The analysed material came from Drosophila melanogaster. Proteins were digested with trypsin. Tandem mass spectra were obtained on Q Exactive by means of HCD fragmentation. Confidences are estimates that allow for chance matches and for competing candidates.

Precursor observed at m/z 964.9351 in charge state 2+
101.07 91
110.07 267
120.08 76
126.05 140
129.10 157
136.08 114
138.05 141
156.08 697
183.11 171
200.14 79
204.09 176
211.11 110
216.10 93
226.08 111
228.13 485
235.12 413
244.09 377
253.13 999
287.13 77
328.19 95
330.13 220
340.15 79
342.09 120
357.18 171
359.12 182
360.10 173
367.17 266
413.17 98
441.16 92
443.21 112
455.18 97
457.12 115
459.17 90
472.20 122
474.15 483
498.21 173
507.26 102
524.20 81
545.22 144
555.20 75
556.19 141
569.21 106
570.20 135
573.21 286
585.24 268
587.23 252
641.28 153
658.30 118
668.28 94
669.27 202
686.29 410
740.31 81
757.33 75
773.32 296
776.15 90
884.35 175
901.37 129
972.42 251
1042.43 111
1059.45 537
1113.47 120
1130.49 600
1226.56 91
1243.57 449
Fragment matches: immonium Q (101.07), immonium H (110.07), y1 (156.08), a2 (200.14), b2-NH3 (211.11), int. QS (216.10), int. NE-H2O (226.08), b2 (228.13), y2-H2O (235.12), int. NE (244.09), y2 (253.13), int. SAQ (287.13), int. DVL (328.19), int. DDV (330.13), b3-NH3 (340.15), int. EDD-H2O (342.09), b3 (357.18), int. NED (359.12), int. EDD (360.10), y3 (367.17), int. DDVL (443.21), b4-NH3 (455.18), int. EDDV (459.17), b4 (472.20), int. NEDD (474.15), y4 (498.21), b5-H2O (569.21), b5-NH3 (570.20), y5 (585.24), b5 (587.23), a6 (658.30), b6-H2O (668.28), b6-NH3 (669.27), b6 (686.29), y7 (773.32), y8-NH3 (884.35), y8 (901.37), y9 (972.42), y10-NH3 (1042.43), y10 (1059.45), y11-NH3 (1113.47), y11 (1130.49), b12-NH3 (1226.56), b12 (1243.57)
Likeliest peptide: INEDDVLASAQSTSMNPH (prob. 99%)
Chemical formula: C78H125N23O32S | Theoretical neutral mass: 1927.8582 Da | Precursor mass error: -1.3 ppm | Share of listed intensity explained: 81% | Cleavages seen: 16 of 17 | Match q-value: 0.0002 | Protein match: Double parked, isoform A (dup, Q7JVY2) | Protein's organism: Drosophila melanogaster | Neutral mass: 1927.856 Da | Cleavage: one end was not made by the enzyme